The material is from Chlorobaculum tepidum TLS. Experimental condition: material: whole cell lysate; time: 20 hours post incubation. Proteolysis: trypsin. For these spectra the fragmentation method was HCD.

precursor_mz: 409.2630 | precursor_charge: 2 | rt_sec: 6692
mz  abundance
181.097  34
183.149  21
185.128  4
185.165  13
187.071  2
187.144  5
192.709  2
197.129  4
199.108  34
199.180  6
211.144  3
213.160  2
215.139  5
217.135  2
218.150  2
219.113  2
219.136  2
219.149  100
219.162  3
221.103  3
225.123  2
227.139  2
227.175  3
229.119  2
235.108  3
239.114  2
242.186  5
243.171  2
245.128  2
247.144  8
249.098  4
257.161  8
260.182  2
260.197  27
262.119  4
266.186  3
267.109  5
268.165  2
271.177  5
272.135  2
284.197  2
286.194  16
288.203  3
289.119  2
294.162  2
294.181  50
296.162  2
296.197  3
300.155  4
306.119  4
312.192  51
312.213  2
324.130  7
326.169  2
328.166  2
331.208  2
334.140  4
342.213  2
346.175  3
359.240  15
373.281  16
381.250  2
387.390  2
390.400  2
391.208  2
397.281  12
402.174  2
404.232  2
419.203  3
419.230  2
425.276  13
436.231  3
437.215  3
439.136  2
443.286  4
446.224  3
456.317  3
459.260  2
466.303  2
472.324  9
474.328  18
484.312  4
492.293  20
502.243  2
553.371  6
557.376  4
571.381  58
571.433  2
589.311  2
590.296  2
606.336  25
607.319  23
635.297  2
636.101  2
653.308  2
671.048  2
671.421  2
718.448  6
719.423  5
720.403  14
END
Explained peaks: a2 219.149 | y5 571.381 | int PTI 312.192 | int PTI-H2O 294.181 | y2 260.197 | y4 474.328 | y5^2+ 286.194 | y3 373.281 | int PTIL 425.276 | b2 247.144 | y5-H2O 553.371 | y6 718.448 | y2-H2O 242.186 | y4-H2O 456.317 | int FPT 346.175 | int FPT-H2O 328.166 | y2-NH3 243.171 | int FPTI 459.260
Candidate peptides:
#1 VFPTILK - 99%
Molecular formula: C41H68N8O9; Error: +0.6 ppm; Explained intensity: 48%; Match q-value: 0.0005; Protein match: DNA-directed DNA polymerase (CT2284, Q8KA84); Residues: 458-464; Observed mass: 816.511 Da
Likely also present: EHGITNVLALR/3 at m/z 408.23, with b2 267.109 | y2 288.203 | b3 324.130 | y3 359.240 | b4 437.215 | y4 472.324